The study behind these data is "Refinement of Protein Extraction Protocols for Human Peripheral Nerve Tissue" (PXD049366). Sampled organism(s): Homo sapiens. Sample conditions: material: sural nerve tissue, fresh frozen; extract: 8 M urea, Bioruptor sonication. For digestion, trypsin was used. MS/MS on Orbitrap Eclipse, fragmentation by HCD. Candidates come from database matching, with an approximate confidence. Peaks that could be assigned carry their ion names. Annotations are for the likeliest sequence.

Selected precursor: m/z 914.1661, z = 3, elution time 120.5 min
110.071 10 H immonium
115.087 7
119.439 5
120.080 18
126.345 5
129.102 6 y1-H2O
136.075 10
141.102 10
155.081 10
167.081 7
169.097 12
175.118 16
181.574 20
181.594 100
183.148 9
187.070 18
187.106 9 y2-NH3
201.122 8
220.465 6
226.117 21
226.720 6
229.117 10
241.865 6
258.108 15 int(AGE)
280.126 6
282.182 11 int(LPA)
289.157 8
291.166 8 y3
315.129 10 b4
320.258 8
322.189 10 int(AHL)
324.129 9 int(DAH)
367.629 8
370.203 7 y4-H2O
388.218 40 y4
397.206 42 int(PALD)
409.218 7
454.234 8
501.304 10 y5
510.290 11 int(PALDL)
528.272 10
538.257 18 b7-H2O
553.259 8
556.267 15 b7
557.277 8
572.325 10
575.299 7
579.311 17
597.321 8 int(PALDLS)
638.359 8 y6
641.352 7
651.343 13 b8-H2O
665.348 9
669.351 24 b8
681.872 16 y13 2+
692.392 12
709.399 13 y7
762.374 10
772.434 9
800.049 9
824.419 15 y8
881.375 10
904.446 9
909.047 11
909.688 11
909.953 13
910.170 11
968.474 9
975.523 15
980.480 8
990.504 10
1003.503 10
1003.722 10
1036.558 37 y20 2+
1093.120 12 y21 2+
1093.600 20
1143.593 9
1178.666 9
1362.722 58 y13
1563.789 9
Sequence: GAGEAGLLPALDLSIPQLSLDAHLPSGK
Assignment confidence: 90%
Elemental formula: C122H202N32O39; Matched intensity: 41%; Backbone bonds with an ion: 10 of 27; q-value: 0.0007; Species: Homo sapiens; Observed mass: 2739.476 Da; Stretches of unproven order: G1-E4, A5-L7, P9-I15, P16-L20, S26-K28